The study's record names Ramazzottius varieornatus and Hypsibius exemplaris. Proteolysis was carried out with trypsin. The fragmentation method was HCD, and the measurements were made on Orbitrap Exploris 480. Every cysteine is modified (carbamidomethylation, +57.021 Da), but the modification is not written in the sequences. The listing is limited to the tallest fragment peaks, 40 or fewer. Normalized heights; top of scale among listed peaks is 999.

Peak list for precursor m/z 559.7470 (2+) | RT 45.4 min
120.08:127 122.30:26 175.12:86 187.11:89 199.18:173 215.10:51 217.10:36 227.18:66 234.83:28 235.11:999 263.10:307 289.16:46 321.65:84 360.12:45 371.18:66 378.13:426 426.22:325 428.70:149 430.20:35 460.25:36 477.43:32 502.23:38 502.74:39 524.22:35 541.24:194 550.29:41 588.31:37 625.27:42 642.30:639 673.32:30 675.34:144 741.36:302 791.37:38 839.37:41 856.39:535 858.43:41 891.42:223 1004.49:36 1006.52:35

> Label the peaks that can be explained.
a2 (235.11), y5 (642.30), y7 (856.39), b3 (378.13), y3 (426.22), b2 (263.10), y6 (741.36), y4 (541.24), y7^2 (428.70), imm(F) (120.08), internal DV-CO (187.11), y1 (175.12), y5^2 (321.65), y6^2 (371.18), internal DV (215.10), y2 (289.16), b3-H2O (360.12), y5-NH3 (625.27), y7-NH3 (839.37), y8^2 isotope (502.74), y8^2 (502.23), y4-NH3 (524.22)

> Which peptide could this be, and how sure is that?
DFDVTDHNR
Probability correct: 0.99

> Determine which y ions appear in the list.
y1, y2, y3, y4, y5, y6, y7 and y8.

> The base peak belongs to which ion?
m/z 235.11 is a2: the first 2 residues (DF), charge 1+, minus CO.